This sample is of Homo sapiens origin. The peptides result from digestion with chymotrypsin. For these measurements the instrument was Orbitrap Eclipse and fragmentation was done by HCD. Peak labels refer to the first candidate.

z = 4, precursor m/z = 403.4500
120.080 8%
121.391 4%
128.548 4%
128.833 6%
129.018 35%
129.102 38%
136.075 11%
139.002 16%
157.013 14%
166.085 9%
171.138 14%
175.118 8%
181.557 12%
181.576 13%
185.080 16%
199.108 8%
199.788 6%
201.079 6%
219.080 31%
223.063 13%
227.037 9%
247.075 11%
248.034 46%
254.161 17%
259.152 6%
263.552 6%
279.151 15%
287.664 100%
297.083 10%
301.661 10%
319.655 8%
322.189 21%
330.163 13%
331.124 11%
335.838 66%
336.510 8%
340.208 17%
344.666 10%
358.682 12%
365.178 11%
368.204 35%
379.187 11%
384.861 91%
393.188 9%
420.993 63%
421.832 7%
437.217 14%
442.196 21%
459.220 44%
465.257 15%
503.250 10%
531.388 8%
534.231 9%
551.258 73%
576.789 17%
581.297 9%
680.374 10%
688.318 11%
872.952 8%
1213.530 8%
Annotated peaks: 384.861 [y9+++]; 551.258 [y4]; 459.220 [b4]; 368.204 [int PRN]; 322.189 [y2]; 442.196 [b4-NH3]; 576.789 [y9++]; 465.257 [int PRNP]; 437.217 [y3]; 688.318 [y5]; 331.124 [int SQD]; 344.666 [y5++]; 393.188 [y6++]; 534.231 [y4-NH3]; 166.085 [y1]; 120.080 [immonium F]; 199.108 [b2-NH3]
Possible sequences:
  KSQDPRNPHNDRF (99%)
Modified residues: none
Chemical formula: C67H103N25O22
Precursor error: -0.0 ppm
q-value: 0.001